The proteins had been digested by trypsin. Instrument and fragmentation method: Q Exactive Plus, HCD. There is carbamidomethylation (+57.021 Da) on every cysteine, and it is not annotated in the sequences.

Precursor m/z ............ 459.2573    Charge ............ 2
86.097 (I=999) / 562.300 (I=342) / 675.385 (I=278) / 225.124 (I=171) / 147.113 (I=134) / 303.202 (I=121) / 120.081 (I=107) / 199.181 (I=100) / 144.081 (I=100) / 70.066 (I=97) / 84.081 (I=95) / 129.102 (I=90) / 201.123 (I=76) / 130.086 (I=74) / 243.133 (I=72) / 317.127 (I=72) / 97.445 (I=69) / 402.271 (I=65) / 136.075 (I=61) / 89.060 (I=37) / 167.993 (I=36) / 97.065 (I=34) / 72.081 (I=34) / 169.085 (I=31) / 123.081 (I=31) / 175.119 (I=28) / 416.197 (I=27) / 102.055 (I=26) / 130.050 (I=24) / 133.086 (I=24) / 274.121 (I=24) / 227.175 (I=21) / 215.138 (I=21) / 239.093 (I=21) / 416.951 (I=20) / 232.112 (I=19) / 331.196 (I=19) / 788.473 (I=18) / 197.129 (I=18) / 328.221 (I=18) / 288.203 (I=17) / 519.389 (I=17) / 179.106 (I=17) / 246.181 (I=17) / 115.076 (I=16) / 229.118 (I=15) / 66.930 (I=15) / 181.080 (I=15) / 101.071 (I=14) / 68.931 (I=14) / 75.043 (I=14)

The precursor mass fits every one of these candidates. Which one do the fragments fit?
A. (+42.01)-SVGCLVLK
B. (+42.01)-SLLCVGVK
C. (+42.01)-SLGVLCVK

Choose B, (+42.01)-SLLCVGVK.

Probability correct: 0.90
Marked peaks:
m/z 72.081: V immonium
m/z 84.081: K-NH3 immonium
m/z 86.097: L/I immonium
m/z 102.055: a1
m/z 129.102: y1-H2O
m/z 130.050: b1
m/z 130.086: y1-NH3
m/z 147.113: y1
m/z 199.181: internal LL-CO
m/z 215.138: a2
m/z 225.124: b2-H2O
m/z 227.175: internal LL
m/z 243.133: b2
m/z 246.181: y2
m/z 274.121: internal LC
m/z 303.202: y3
m/z 317.127: internal CVG
m/z 328.221: a3
m/z 402.271: y4
m/z 416.197: internal CVGV
m/z 562.300: y5
m/z 675.385: y6
m/z 788.473: y7